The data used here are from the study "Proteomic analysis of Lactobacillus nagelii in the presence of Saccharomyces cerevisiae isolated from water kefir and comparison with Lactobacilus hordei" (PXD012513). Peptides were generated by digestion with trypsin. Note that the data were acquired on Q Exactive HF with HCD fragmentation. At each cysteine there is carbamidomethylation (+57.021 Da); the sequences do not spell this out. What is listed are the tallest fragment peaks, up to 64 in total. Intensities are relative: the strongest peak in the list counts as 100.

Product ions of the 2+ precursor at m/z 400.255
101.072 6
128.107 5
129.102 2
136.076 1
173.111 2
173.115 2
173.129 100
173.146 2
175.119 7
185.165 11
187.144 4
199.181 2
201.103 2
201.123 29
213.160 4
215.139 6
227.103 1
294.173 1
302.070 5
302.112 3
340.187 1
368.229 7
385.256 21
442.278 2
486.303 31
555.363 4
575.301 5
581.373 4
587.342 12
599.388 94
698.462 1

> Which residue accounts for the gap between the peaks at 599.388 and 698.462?
The two peaks differ by 99.074; this matches valine (V), residue mass 99.068.

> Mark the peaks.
{"173.13": "a2", "175.12": "y1", "185.17": "int(VI-28)", "187.14": "int(IT-28)", "201.12": "b2", "213.16": "int(VI)", "215.14": "int(IT)", "368.23": "y3-17", "385.26": "y3", "486.30": "y4", "581.37": "y5-18", "599.39": "y5", "698.46": "y6"}

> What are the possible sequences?
TVITPIR
How sure: confident, 99%
Next best: none

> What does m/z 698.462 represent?
Peak at m/z 698.462, assigned y6: the last 6 residues (VITPIR), charge 1+.

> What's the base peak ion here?
The ion at m/z 173.129 is a2, corresponding to the first 2 residues (TV), charge 1+, minus CO.

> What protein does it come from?
Lipoprotein (BSQ49_03685, A0A3S6QN38, Liquorilactobacillus hordei), residues 114 to 120.

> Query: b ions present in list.
b2.